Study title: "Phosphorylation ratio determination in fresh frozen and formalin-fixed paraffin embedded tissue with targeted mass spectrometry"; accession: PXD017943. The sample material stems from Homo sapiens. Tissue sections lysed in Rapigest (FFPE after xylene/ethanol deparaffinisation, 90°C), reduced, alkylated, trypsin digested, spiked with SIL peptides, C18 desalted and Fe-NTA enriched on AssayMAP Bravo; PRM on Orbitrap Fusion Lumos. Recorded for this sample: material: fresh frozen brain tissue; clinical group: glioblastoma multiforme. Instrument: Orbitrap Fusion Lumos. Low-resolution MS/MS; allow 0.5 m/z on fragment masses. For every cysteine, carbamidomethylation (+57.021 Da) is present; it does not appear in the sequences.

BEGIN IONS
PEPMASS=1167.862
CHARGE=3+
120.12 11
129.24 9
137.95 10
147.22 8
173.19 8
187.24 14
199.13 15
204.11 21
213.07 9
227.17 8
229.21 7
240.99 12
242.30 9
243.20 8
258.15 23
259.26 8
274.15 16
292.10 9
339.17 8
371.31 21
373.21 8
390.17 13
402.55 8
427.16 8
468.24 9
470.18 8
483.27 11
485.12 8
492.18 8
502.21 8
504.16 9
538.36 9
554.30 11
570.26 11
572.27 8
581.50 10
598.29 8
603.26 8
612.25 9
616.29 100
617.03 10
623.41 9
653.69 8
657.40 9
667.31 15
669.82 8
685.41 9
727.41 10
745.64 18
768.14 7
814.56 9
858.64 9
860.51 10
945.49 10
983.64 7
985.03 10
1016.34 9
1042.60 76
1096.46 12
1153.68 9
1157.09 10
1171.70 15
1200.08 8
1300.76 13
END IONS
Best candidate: unknown
Neutral mass: 3500.564 Da